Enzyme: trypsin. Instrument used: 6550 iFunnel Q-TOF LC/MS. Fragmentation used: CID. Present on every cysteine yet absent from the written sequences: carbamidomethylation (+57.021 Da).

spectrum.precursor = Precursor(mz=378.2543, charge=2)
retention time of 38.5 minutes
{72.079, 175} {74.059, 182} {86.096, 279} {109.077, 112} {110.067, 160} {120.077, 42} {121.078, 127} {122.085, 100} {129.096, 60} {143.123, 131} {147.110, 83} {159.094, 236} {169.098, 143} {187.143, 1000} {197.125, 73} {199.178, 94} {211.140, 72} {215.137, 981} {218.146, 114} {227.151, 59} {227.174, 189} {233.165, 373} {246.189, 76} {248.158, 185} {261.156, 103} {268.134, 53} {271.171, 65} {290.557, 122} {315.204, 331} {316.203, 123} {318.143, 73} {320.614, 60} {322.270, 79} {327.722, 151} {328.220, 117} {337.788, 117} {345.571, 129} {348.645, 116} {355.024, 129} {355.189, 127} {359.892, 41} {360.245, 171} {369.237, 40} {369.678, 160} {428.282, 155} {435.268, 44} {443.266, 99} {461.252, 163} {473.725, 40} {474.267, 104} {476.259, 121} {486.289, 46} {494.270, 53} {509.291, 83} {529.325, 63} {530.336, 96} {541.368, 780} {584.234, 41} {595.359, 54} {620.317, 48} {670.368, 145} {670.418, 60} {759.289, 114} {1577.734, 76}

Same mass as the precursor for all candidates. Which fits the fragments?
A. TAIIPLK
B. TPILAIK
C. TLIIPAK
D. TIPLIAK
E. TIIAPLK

Option C.

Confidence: 0.98
Peak annotations:
m/z 187.143: a2
m/z 215.137: b2
m/z 541.368: y5
m/z 315.204: y3
m/z 86.096: imm(L/I)
m/z 227.174: int LI
m/z 74.059: a1
m/z 428.282: y4
m/z 327.722: y6 2+
m/z 328.220: b3
m/z 218.146: y2
m/z 199.178: int LI-CO
m/z 147.110: y1
m/z 197.125: b2-H2O
m/z 211.140: int IP